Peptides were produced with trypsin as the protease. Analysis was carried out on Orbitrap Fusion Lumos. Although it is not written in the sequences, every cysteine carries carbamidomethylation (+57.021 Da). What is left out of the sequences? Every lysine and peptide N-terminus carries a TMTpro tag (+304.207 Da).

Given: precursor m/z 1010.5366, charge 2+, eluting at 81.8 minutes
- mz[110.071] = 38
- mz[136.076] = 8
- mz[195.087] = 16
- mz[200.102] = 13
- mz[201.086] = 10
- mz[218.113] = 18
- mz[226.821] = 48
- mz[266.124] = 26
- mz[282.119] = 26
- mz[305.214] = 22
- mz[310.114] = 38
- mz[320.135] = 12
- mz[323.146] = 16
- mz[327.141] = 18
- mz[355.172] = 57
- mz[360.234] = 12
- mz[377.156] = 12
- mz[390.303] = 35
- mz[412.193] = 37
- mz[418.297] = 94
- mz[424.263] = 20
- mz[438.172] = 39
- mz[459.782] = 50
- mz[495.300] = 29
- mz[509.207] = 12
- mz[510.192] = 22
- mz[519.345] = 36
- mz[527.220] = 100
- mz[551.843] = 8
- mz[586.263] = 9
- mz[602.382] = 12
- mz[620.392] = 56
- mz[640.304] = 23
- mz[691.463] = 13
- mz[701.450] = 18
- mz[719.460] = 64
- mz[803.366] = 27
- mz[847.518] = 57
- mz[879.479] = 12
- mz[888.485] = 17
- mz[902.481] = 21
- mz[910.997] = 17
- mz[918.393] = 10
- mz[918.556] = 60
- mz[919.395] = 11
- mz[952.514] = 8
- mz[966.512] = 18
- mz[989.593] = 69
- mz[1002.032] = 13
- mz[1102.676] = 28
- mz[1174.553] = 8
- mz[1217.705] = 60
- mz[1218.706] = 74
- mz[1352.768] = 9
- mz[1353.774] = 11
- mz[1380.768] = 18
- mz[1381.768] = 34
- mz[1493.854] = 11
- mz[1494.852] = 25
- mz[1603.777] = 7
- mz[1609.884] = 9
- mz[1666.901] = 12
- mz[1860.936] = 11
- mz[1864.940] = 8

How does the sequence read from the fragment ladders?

With a charge of 2+, the precursor at m/z 1010.5366 amounts to 2019.059 Da as a neutral molecule.

y series, read from the C-terminus, beginning at water plus a proton (19.018):
y2 218.113: +199.095 = a gap consistent with A + Q
y3 355.172: +137.059 = H
y4 412.193: +57.021 = G
y5 527.220: +115.027 = a mass that would fit D
y6 640.304: +113.084 = L/I
y7 803.366: +163.062 = Y
y8 918.393: +115.027 = D
MH+ exceeds the last y ion by 1101.67, corresponding to an open gap

b ladder, starting at 1.007 for a proton, read from the N-terminus:
b1 418.297: +417.290 = L/I with the terminal +304.21
b2 519.345: +101.048 = T
b3 620.392: +101.047 = T
b4 719.460: +99.068 = V
b5 847.518: +128.058 = Q
b6 918.556: +71.038 = A
b7 989.593: +71.037 = A
b8 1102.676: +113.083 = L/I
b9 1217.705: +115.029 = D
b10 1380.768: +163.063 = Y
b11 1493.854: +113.086 = L/I

These singly charged ions give only part of the sequence: LTTVQAALDYL<gap 115.027>GH<gap 199.095>. L is written for L/I.

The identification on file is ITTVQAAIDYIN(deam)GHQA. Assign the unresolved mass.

115.027 Da is N(deam), whose residues add up to 115.027.
199.095 Da is QA, whose residues add up to 199.096.
Peptide mass: 2019.060 Da (calculated).

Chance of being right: 99%
Interpreted peaks: 110.071 = immonium H, 136.076 = immonium Y, 195.087 = int GH, 200.102 = y(2)-H2O, 201.086 = y(2)-NH3, 218.113 = y(2), 266.124 = int HQ, 305.214 = cleaved tag, 310.114 = int N(deam)GH, 323.146 = int GHQ, 355.172 = y(3), 390.303 = a(1), 412.193 = y(4), 418.297 = b(1), 438.172 = int N(deam)GHQ, 510.192 = y(5)-NH3, 519.345 = b(2), 527.220 = y(5), 602.382 = b(3)-H2O, 620.392 = b(3), 640.304 = y(6), 691.463 = a(4), 701.450 = b(4)-H2O, 719.460 = b(4), 803.366 = y(7), 847.518 = b(5), 918.393 = y(8), 918.556 = b(6), 919.395 = y(8) isotope, 989.593 = b(7), 1102.676 = b(8), 1217.705 = b(9), 1218.706 = b(9) isotope, 1352.768 = a(10), 1353.774 = a(10) isotope, 1380.768 = b(10), 1493.854 = b(11)